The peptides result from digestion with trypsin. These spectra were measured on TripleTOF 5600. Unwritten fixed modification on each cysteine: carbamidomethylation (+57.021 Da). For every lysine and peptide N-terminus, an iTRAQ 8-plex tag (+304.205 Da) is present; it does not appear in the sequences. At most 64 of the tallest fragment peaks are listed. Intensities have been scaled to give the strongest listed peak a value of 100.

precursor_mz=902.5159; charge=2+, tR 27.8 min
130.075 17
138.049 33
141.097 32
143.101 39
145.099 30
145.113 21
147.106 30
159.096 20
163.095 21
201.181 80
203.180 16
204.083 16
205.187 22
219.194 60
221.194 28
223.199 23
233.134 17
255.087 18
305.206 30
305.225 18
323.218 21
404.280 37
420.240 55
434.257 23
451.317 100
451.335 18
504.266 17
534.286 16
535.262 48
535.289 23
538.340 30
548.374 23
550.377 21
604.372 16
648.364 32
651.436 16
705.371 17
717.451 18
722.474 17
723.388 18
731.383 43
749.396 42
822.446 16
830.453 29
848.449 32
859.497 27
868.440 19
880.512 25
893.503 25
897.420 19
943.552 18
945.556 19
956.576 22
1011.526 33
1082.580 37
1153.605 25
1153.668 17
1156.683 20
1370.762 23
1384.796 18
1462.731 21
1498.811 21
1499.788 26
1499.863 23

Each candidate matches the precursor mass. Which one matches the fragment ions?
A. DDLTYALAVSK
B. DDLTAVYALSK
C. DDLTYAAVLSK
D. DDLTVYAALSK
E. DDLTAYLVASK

Answer: D
Number of matched b and y ions: 7 for A, 11 for B, 9 for C, 13 for D and 7 for E.

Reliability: firm
Peak identities:
- 451.317: y1
- 420.240: b1
- 535.262: b2
- 731.383: b4-H2O
- 749.396: b4
- 1082.580: b7
- 1011.526: b6
- 538.340: y2
- 830.453: b5-H2O
- 893.503: precursor-H2O++
- 1153.605: b8
- 956.576: y6
- 1156.683: y8
- 1384.796: y10
- 722.474: y4
- 651.436: y3